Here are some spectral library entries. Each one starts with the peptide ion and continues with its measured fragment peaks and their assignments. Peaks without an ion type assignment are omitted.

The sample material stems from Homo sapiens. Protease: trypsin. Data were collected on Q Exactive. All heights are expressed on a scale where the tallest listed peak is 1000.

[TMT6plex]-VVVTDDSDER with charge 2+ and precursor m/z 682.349
```
112.0866	72 (imm(R-NH3))
158.0920	114 (y1-NH3)
175.1186	444 (y1)
230.1696	1000 (cleaved tag)
287.1343	67 (y2-NH3)
301.2429	235 (a1)
304.1607	751 (y2)
329.2377	340 (b1)
428.3059	262 (b2)
506.2195	151 (y4)
527.3744	142 (b3)
621.2460	97 (y5)
743.4481	80 (b5)
858.4741	77 (b6)
1035.4562	67 (y9)
1060.5332	68 (b8)
```
Confidence: 99%

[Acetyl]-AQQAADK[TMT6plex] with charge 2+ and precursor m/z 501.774
```
114.0546	501 (b1)
172.1073	59 (int(QA-CO))
200.1023	57 (int(QA))
214.1176	92 (a2)
230.1693	691 (cleaved tag)
242.1125	502 (b2)
257.1234	201 (int(QQ))
370.1705	96 (b3)
372.2145	47 (y5-H2O 2+)
376.2741	1000 (y1)
441.2060	54 (b4)
491.3007	490 (y2)
562.3376	702 (y3)
633.3747	411 (y4)
744.4036	71 (y5-NH3)
761.4357	46 (y5)
```
Confidence: 99%

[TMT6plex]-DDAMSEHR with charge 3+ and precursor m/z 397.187
```
110.0712	272 (imm(H))
112.0867	38 (imm(R-NH3))
156.5924	30 (y2 2+)
157.1083	17 (y1-H2O)
158.0922	60 (y1-NH3)
175.1188	313 (y1)
230.1698	83 (cleaved tag)
249.0976	41 (int(EH-H2O))
267.1082	23 (int(EH))
294.1668	27 (y2-H2O)
295.1508	51 (y2-NH3)
312.1772	231 (y2)
336.1299	27 (int(SEH-H2O))
345.1967	160 (b1)
354.1401	29 (int(SEH))
423.2087	30 (y3-H2O)
441.2198	46 (y3)
460.2233	1000 (b2)
503.2654	109 (a3)
510.2421	23 (y4-H2O)
511.2248	21 (y4-NH3)
528.2518	184 (y4)
531.2606	270 (b3)
634.3062	22 (a4)
659.2930	30 (y5)
662.3008	30 (b4)
```
Confidence: 99%